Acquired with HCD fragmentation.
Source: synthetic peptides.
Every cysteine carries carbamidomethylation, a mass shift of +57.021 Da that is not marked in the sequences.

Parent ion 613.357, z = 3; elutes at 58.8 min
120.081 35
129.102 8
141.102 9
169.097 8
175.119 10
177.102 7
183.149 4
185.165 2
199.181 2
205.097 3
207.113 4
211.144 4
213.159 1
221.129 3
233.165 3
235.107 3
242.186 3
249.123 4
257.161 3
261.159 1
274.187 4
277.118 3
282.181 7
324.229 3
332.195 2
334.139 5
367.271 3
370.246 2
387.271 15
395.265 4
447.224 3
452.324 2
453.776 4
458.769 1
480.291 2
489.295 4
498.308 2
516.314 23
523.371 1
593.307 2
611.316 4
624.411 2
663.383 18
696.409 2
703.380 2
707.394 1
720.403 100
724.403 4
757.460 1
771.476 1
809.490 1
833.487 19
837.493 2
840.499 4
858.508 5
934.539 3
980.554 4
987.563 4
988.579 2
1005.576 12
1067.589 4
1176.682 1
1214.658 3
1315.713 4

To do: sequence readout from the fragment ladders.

Converting the precursor at m/z 613.357 (3+) to neutral mass gives 1837.049 Da.

The y ions, taken from the C-terminus, build up from water plus a proton (19.018):
y1 175.119: +156.101 = R
y2 274.187: +99.068 = V
y3 387.271: +113.084 = L/I
y4 516.314: +129.043 = E
y5 663.383: +147.069 = F
y6 720.403: +57.020 = G
y7 833.487: +113.084 = L/I
y8 980.554: +147.067 = F
y9 1067.589: +87.035 = S
y10 1214.658: +147.069 = F
y11 1315.713: +101.055 = T
Last y ion to whole peptide (MH+): 522.34 = an unassigned stretch

b fragments, read from the N-terminus, starting with one proton (1.007):
b2 169.097: +168.090 = a gap, perhaps A + P
b3 282.181: +113.084 = L/I
b4 395.265: +113.084 = L/I
b6 624.411: +229.146 = a gap, perhaps K + T
b7 771.476: +147.065 = F
b8 858.508: +87.032 = S
b9 1005.576: +147.068 = F

Between the cleavages of b 395.265 and y 1315.713, by the precursor mass: 128.09 = K

Putting the steps together: [168.090]LLKTFSFLGFELVR. This is not a full sequence. L = Leu or Ile.

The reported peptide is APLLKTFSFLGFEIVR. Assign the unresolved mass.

168.090 = AP (calculated 168.090)
Its calculated mass is 1837.050 Da, and the precursor gives 1837.049.

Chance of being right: 99%
What each peak is: 120.08 -> immonium F, 141.10 -> a2, 169.10 -> b2, 175.12 -> y1, 177.10 -> GF-CO internal, 183.15 -> PL-CO internal, 185.17 -> IV-CO internal, 205.10 -> GF internal, 207.11 -> FS-CO internal, 211.14 -> PL internal, 213.16 -> IV internal, 221.13 -> TF-CO internal, 233.17 -> FL-CO internal, 235.11 -> FS internal, 242.19 -> LK internal, 249.12 -> TF internal, 257.16 -> y2-NH3, 261.16 -> FL internal, 274.19 -> y2, 277.12 -> FE internal, 282.18 -> b3, 324.23 -> PLL internal, 332.20 -> y5 2+, 334.14 -> GFE internal, 367.27 -> a4, 370.25 -> y3-NH3, 387.27 -> y3, 395.27 -> b4, 447.22 -> LGFE internal, 452.32 -> PLLK internal, 498.31 -> y4-H2O, 516.31 -> y4, 624.41 -> b6, 663.38 -> y5, 703.38 -> y6-NH3, 720.40 -> y6, 771.48 -> b7, 833.49 -> y7, 840.50 -> b8-H2O, 858.51 -> b8, 980.55 -> y8, 987.56 -> b9-H2O, 1005.58 -> b9, 1067.59 -> y9, 1214.66 -> y10, 1315.71 -> y11